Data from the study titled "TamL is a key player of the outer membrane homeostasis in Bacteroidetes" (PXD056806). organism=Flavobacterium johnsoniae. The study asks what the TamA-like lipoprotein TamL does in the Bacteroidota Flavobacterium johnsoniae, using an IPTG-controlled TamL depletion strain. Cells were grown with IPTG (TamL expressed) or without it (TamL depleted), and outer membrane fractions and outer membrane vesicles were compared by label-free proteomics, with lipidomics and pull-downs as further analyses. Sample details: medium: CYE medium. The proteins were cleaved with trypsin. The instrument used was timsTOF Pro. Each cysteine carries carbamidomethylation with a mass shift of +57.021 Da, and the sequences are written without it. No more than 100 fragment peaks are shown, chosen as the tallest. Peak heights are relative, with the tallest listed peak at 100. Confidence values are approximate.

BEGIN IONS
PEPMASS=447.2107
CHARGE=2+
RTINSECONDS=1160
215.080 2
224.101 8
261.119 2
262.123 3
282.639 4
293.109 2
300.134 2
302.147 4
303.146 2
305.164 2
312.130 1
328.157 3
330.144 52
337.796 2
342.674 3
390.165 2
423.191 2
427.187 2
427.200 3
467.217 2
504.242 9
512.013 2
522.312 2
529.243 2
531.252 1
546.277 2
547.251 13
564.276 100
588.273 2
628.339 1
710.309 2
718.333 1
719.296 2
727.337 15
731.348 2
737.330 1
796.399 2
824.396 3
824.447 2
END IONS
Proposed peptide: S[-18.0106]LM[+15.9949]PEYR (confidence 0.50); else anything else (confidence 0.50)
Neutral mass: 892.407 Da
Peak assignments: y3 467.22, y4 564.28, y4^2+ 282.64, y6 824.40, b3 330.14, b4 427.20, b6 719.30, y4-H2O 546.28, y4-NH3 547.25, b3-H2O 312.13, a3 302.15, internal EY 293.11